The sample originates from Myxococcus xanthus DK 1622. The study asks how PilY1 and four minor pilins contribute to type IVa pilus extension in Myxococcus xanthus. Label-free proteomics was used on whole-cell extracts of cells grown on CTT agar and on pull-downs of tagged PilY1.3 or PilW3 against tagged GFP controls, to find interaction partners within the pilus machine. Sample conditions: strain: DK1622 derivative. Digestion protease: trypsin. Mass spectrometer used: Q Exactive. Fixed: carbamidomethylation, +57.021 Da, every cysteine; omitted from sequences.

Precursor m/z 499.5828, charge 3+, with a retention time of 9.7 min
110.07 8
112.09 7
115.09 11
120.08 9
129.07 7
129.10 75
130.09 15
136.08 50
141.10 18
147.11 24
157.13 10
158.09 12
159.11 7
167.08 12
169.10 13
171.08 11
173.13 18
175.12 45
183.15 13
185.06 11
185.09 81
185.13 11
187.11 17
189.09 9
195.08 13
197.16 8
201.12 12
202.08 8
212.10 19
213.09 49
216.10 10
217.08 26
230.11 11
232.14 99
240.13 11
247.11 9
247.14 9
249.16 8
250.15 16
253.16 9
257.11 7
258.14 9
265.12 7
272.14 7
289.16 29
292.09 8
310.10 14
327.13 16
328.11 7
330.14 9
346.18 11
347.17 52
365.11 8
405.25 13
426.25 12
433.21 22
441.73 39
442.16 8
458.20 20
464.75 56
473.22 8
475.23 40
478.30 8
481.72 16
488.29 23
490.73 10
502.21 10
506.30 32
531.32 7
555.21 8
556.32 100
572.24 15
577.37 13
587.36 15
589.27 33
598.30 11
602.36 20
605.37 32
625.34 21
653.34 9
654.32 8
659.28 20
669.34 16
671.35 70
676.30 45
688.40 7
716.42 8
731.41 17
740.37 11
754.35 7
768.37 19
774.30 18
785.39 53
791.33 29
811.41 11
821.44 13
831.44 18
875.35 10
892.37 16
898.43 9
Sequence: KIYTVTDSNQDGR
Estimated confidence: 99%
Could also be: -
Modifications: none | Cleavages seen: 10 of 12 | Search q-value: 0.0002 | Protein match: Uncharacterized protein (MXAN_1365, Q1DCK1) | Residues: 589-601
Peak identities: {"232.14": "y2", "347.17": "y3", "136.08": "immonium Y", "175.12": "y1", "676.30": "y6", "475.23": "y4", "589.27": "y5", "605.37": "b5", "506.30": "b4", "791.33": "y7", "488.29": "b4-H2O", "659.28": "y6-NH3", "458.20": "y4-NH3", "774.30": "y7-NH3", "892.37": "y8", "572.24": "y5-NH3", "587.36": "b5-H2O", "405.25": "b3", "577.37": "a5", "821.44": "b7", "158.09": "y1-NH3", "875.35": "y8-NH3", "330.14": "y3-NH3", "478.30": "a4", "112.09": "immonium R-NH3", "688.40": "b6-H2O"}